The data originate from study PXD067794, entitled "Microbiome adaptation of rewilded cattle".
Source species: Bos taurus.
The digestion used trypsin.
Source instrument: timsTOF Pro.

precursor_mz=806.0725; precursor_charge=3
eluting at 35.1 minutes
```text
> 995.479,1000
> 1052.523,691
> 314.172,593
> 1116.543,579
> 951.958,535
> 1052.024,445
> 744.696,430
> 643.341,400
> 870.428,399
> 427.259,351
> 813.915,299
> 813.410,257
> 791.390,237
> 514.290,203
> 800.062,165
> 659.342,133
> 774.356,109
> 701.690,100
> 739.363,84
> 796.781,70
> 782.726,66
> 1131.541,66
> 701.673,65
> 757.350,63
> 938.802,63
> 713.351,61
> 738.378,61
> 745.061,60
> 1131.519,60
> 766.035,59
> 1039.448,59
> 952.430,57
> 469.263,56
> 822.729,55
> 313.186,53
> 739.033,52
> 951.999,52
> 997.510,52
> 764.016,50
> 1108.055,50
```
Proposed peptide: AIQ[+0.9840]ISYNPDQPSKPNNIESATK
Assignment confidence: 90%
Lower-ranked matches: nothing close
Formula: C104H166N28O38 | Calculated monoisotopic mass: 2415.1918 Da | Mass error: +1.6 ppm | Matched intensity: 85% | Cleavages seen: 7 of 21 | Taxon: Bos taurus
Ions assigned: PSK internal = 313.186; b_3 = 314.172; b_4 = 427.259; b_5 = 514.290; y_12++ = 643.341; b_6-H2O = 659.342; b_13-H2O++ = 713.351; y_20+++ = 744.696; b_7-NH3 = 774.356; b_7 = 791.390; prec-H2O+++ = 800.062; y_15++ = 813.410; y_15++ isotope = 813.915; y_16++ = 870.428; y_17++ = 951.958; y_18++ = 995.479; y_19++ = 1052.024; y_19++ isotope = 1052.523; y_20++ = 1116.543; b_10 = 1131.541